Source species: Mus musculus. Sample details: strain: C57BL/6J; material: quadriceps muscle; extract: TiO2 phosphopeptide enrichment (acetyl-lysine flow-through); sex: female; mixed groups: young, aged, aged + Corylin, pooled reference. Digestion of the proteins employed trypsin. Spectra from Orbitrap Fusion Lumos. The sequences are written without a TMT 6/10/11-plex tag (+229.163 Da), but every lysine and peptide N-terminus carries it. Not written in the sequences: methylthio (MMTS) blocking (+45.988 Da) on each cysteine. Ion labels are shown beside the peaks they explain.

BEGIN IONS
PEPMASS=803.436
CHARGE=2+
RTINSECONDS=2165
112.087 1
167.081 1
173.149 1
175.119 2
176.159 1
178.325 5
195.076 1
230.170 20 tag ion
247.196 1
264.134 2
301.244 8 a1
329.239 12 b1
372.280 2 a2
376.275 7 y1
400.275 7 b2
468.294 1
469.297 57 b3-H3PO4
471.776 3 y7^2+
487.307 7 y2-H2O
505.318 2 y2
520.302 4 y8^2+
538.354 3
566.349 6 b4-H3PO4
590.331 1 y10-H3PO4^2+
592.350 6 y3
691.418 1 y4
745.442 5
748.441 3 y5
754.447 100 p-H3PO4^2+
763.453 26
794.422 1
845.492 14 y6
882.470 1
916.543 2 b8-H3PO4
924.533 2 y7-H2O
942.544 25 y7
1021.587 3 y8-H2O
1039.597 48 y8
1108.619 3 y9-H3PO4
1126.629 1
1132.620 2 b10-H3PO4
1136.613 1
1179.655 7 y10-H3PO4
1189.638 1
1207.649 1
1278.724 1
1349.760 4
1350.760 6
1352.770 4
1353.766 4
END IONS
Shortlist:
* VAS[Phospho]PPPGVSEK (prob. 99%)
Modifications: phosphorylation on S3 | Intensity explained: 82% | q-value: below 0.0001 | From protein: Striated muscle-specific serine/threonine-protein kinase (Speg, Q62407) | Precursor neutral mass: 1604.857 Da | Order not shown by the fragments: none